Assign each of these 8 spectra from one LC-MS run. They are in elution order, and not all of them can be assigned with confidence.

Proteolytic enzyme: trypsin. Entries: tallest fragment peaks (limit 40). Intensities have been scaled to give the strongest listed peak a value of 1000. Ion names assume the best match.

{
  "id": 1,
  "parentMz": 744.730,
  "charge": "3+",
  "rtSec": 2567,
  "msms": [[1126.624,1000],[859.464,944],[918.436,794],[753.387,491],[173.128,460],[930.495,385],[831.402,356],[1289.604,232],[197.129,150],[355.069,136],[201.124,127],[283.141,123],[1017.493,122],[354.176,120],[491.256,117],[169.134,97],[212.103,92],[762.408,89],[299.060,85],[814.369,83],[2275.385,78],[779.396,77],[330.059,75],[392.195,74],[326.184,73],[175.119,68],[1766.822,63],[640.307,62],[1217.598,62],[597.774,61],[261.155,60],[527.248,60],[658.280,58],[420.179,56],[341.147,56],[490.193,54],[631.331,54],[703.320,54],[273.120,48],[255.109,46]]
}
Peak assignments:
175.12	y1 +R
491.26	y5
762.41	y8 +SAL
859.46	y9 +P
930.50	y10 +A
1126.62	y12 +PV
201.12	b2 +IS
753.39	b7
779.40	b17++
173.13	a2
169.13	internal PV-CO
197.13	internal PV
212.10	internal PGG
283.14	internal QPG
354.18	internal PGGAA
Proposed sequence: ISHSSLQPGGAAPVAPSALSAGTR
Reliability: 0.90
Mods: none; Calculated mass: 2231.1658 Da; Matched intensity: 60%

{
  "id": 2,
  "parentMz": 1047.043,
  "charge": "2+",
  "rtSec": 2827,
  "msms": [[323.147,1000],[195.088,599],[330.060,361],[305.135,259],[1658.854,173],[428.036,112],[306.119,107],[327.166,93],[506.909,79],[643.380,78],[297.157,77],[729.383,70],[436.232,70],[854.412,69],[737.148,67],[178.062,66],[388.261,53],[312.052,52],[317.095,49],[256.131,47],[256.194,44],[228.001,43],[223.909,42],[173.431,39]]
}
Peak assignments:
643.38	y6
195.09	b2 +GH
323.15	b3 +Q
436.23	b4 +L
305.14	b3-H2O
306.12	b3-NH3
256.13	internal SPA
297.16	internal PAQ
Proposed sequence: GHQLPAWVTTGGTGSPAQTVK
Reliability: 0.60
Other possibilities: anything else (0.40)

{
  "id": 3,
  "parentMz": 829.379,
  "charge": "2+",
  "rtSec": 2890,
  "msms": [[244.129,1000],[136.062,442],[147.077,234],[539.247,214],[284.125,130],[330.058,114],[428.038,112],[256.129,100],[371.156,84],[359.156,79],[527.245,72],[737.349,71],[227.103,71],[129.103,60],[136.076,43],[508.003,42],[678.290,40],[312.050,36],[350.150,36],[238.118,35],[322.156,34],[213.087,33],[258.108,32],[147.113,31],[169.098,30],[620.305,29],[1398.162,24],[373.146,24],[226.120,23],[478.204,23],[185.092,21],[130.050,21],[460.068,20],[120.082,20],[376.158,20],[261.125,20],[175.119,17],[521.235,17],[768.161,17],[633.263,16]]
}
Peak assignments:
147.08	y1 +Q
244.13	y2 +P
359.16	y3 +D
527.25	y5 +PA
350.15	b2 +YW
678.29	b6
130.05	y1-NH3
226.12	y2-H2O
227.10	y2-NH3
322.16	a2
169.10	internal AP
185.09	internal SP
213.09	internal DP
238.12	internal PAS-H2O
256.13	internal PAS
258.11	internal GEA
284.13	internal PAD
371.16	internal SPAD
539.25	internal PASPAD
136.08	immonium Y
Proposed sequence: YWGEAAPTPASPADPQ
Reliability: 0.85
Other possibilities: anything else (0.15)
Mods: none; Calculated mass: 1656.7420 Da; Matched intensity: 67%

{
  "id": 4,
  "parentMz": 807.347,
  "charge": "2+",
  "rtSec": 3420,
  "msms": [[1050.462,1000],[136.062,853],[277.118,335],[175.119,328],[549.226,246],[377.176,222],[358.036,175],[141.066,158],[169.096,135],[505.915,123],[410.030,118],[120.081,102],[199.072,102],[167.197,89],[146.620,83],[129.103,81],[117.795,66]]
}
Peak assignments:
175.12	y1 +R
377.18	y3 +SD
549.23	y5 +GD
1050.46	y9
277.12	b2 +EF
169.10	internal PA
120.08	immonium F
Proposed sequence: EFASEPAWFGDSDR
Reliability: 0.90
Mods: none; Calculated mass: 1612.6794 Da; Matched intensity: 56%

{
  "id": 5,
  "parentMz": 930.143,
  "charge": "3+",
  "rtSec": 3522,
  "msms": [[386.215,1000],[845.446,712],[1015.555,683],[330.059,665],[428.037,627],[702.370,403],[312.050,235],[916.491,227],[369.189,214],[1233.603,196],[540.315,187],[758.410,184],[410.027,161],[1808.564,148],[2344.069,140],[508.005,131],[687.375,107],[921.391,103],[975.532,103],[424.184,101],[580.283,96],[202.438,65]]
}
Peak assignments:
386.22	y3 +PNR
687.38	y6 +STI
758.41	y7 +A
845.45	y8 +S
916.49	y9 +A
1015.56	y10 +V
540.32	b5
1233.60	b12
369.19	y3-NH3
Proposed sequence: LLQANPFSSSSTPADSAVVASASTIPNR
Reliability: 0.90
Mods: none; Calculated mass: 2787.4039 Da; Matched intensity: 54%

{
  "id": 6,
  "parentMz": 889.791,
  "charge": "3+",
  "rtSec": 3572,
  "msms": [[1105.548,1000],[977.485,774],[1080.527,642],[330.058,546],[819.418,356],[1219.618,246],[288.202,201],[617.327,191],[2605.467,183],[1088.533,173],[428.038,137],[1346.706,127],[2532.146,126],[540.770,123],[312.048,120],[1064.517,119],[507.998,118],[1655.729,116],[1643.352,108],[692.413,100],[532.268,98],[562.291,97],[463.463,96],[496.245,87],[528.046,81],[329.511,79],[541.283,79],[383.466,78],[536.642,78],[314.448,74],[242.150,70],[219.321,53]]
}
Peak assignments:
288.20	y2 +LR
617.33	y5 +AEE
819.42	y7 +TT
977.49	y9 +SA
1105.55	y10 +Q
1346.71	y12 +QL
242.15	b2 +QL
692.41	b6
1080.53	b10
540.77	b10++
1088.53	y10-NH3
562.29	b5-NH3
496.25	b9-H2O++
Proposed sequence: QLTHVLSDDAVAAQLQSATTAEELR
Reliability: 0.90
Mods: none; Calculated mass: 2666.3511 Da; Matched intensity: 61%

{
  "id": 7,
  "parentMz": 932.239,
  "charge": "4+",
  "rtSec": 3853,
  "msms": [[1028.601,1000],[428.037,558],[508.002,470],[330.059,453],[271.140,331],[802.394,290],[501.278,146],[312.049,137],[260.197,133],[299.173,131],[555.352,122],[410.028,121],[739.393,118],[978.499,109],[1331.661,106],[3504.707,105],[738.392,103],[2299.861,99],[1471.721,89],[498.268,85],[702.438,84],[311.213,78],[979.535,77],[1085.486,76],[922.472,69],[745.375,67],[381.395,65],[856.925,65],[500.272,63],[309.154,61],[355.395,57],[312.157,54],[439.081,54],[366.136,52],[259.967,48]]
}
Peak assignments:
260.20	y2 +LK
702.44	y6
1028.60	y9 +PTQ
745.38	y13++
271.14	b3 +GNV
299.17	internal NLA
312.16	internal PVD
Proposed sequence: GNVVNLALGFSHPVDHQLPAGITAEC[Carbamidomethyl]PTQTEIVLK
Reliability: 0.60
Other possibilities: anything else (0.40)

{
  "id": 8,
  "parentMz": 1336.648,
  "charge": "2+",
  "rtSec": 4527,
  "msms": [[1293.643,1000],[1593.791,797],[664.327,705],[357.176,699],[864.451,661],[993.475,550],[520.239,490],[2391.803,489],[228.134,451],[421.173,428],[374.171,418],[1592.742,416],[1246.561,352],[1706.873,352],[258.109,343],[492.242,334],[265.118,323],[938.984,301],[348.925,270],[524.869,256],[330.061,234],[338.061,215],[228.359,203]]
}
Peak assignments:
492.24	y4
664.33	y6 +TA
864.45	y8 +SL
993.48	y9 +E
1592.74	y14
228.13	b2 +VQ
357.18	b3 +E
520.24	b4 +Y
374.17	y3-NH3
258.11	internal QE
421.17	internal QEY
Proposed sequence: VQEYVANYINADWIESLTATSER
Reliability: 0.90
Mods: none; Calculated mass: 2671.2766 Da; Matched intensity: 53%